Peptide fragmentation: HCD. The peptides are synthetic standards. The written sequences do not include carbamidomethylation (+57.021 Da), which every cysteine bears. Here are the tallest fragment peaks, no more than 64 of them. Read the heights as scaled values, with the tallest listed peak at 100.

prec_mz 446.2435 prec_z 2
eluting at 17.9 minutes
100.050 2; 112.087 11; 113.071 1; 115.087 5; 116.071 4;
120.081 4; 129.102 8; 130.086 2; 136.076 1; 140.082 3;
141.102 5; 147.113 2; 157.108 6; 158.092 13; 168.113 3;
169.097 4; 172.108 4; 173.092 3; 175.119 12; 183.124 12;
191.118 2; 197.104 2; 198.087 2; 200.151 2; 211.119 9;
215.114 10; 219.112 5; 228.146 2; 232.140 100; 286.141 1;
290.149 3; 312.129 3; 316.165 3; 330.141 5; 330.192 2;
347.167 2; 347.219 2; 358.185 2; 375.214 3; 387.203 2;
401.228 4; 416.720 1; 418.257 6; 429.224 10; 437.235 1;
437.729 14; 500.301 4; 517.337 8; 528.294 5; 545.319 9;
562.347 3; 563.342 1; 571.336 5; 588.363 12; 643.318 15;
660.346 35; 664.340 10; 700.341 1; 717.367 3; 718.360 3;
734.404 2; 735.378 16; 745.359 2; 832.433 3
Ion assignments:
m/z 175.119: y1
m/z 232.140: y2
m/z 347.167: y3
m/z 664.340: y6
m/z 735.378: y7
m/z 228.146: b2
m/z 375.214: b3
m/z 545.319: b5
m/z 660.346: b6
m/z 717.367: b7
m/z 157.108: y1-H2O
m/z 158.092: y1-NH3
m/z 215.114: y2-NH3
m/z 330.141: y3-NH3
m/z 211.119: b2-NH3
m/z 358.185: b3-NH3
m/z 429.224: b4-NH3
m/z 528.294: b5-NH3
m/z 643.318: b6-NH3
m/z 700.341: b7-NH3
m/z 200.151: a2
m/z 347.219: a3
m/z 437.235: p-H2O^2
m/z 437.729: p-NH3^2
m/z 191.118: int. AF-CO
m/z 219.112: int. AF
m/z 286.141: int. AVD
m/z 290.149: int. AFA
m/z 112.087: immonium R-NH3
m/z 120.081: immonium F
Leading candidate: RAFAVDGR (prob. 0.99)
PTMs: none; Calculated mass: 890.4722 Da; Precursor error: +0.2 ppm; Matched intensity: 72%; Bonds covered: 6 of 7; Observed mass: 890.472 Da